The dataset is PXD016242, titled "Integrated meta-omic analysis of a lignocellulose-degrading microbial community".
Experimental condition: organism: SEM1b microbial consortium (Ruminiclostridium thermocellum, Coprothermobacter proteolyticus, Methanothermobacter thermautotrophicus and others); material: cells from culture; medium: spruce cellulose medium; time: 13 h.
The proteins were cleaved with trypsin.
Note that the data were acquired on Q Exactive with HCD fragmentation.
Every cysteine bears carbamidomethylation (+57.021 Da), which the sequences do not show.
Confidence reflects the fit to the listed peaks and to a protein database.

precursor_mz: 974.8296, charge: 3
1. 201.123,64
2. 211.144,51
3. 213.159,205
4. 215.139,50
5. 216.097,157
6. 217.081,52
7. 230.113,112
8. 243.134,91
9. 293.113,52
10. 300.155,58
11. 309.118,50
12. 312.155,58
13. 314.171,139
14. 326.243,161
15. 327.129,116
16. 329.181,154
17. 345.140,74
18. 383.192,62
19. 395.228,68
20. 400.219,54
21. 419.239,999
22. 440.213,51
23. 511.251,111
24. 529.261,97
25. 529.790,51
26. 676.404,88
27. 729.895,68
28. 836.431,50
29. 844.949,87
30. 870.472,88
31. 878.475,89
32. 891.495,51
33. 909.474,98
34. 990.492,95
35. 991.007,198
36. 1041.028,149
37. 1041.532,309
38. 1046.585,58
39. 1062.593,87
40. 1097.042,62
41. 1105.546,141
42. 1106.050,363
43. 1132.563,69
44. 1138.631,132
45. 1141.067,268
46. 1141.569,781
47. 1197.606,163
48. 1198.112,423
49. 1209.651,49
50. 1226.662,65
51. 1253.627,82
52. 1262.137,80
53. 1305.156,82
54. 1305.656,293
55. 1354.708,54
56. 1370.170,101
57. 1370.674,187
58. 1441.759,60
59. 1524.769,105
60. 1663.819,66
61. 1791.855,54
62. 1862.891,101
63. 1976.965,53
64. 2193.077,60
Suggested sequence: ALESQLAETYEMVSQIAPASIRDPFR [90%]
Formula: C128H204N34O42S; Calculated mass: 2921.4593 Da; Mass error: +2.6 ppm; Explained intensity: 46%; Bonds covered: 7 of 25; Protein's organism: Methanothermobacter thermautotrophicus; Precursor neutral mass: 2921.467 Da
Annotated peaks: 314.17 is b3+, 327.13 is int ESQ-H2O, 329.18 is int SQL, 345.14 is int ESQ, 383.19 is b4-H2O+, 400.22 is int SQLA, 419.24 is y3+, 511.25 is b5-H2O+, 529.26 is b5+, 529.79 is y9++, 1041.03 is y18++, 1041.53 is y18++ M+1, 1097.04 is y19-NH3++, 1105.55 is y19++, 1106.05 is y19++ M+1, 1132.56 is y20-NH3++, 1141.07 is y20++, 1197.61 is y21++, 1198.11 is y21++ M+1, 1305.16 is y23++, 2193.08 is y19-NH3+